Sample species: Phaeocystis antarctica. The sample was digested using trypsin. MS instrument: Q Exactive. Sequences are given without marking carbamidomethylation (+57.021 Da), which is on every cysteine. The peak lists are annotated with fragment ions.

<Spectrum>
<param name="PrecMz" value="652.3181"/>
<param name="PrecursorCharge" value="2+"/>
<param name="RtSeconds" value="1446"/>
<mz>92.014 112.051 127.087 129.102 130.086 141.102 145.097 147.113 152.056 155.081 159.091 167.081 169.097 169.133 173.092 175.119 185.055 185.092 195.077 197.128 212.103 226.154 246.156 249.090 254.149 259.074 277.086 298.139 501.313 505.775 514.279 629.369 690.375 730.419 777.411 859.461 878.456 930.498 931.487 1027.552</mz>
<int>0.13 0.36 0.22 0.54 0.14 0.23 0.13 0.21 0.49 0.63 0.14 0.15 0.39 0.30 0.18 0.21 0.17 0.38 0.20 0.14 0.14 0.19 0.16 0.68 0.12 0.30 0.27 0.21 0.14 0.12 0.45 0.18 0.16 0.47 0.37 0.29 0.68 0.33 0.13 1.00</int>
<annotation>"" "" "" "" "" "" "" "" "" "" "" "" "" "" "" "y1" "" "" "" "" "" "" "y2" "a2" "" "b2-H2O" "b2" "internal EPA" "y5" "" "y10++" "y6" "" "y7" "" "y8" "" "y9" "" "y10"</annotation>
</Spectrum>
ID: M(ox)EPAETQAAIAR (very high, 99%)
Mods: oxidation on M1
Monoisotopic mass: 1302.6238 Da
Precursor error: -1.7 ppm
Bonds covered: 8 of 11
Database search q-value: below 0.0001
Source protein: Plastid lipid-associated protein/fibrillin conserved domain-containing protein (PANT1444_LOCUS8647, A0A7S0HLU9)
Residues: 229-240
Protein's organism: Phaeocystis antarctica
Precursor neutral mass: 1302.622 Da
Order not fixed by the main ion series: M1-E2, A8-I10